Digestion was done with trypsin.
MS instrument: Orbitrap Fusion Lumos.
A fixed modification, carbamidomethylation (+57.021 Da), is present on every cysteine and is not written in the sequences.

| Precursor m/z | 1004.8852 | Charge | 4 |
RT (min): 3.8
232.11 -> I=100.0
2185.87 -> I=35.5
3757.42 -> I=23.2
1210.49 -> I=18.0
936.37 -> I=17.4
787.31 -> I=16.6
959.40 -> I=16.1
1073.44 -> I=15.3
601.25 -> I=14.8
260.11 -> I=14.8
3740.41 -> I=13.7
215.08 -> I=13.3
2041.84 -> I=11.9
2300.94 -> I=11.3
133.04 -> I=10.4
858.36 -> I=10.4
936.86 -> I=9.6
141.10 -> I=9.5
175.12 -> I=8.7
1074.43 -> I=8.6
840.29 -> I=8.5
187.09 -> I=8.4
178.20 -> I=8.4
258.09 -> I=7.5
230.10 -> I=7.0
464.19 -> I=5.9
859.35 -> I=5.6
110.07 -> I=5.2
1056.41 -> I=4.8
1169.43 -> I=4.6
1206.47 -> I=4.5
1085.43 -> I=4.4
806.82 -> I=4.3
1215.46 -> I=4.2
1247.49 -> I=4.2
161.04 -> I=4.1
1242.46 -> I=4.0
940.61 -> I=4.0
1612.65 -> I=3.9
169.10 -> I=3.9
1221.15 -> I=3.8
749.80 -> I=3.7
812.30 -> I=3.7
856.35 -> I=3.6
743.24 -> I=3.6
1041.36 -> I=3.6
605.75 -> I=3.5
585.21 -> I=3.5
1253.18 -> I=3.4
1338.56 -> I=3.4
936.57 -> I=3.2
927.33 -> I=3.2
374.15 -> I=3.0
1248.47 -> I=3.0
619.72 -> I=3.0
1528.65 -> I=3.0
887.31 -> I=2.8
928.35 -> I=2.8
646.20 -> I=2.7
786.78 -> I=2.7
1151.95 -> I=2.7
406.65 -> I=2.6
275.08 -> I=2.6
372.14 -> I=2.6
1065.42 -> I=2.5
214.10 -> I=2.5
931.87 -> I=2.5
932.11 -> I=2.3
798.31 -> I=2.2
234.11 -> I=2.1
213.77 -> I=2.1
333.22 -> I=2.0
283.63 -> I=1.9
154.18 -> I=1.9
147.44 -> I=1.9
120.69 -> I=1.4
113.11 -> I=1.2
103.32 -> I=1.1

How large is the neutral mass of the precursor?
Computed: 4015.512 Da. Method: (m/z − 1.00728) × 4.

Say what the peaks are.
175.12 (y1) | 464.19 (y3) | 601.25 (y4) | 787.31 (y6) | 858.36 (y7) | 959.40 (y8) | 1073.44 (y9) | 1210.49 (y10) | 605.75 (y10^2+) | 1338.56 (y11) | 749.80 (y12^2+) | 1612.65 (y13) | 806.82 (y13^2+) | 856.35 (y14^2+) | 936.37 (y15^2+) | 2041.84 (y17) | 2185.87 (y19) | 2300.94 (y20) | 3757.42 (y32) | 260.11 (b2) | 1056.41 (y9-17) | 798.31 (y13-17^2+) | 1206.47 (y21-17^2+) | 3740.41 (y32-17) | 887.31 (b7-18) | 133.04 (a1) | 232.11 (a2) | 230.10 (int(PC-28)) | 258.09 (int(PC)) | 275.08 (int(CN)) | 372.14 (int(PCN)) | 374.15 (int(CVN)) | 110.07 (imm(H))

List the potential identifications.
CVPCNCNGHSNQCQDGSGICVNCQHNTAGEHCER
Confidence in the match: high, 99%
Other candidates: none found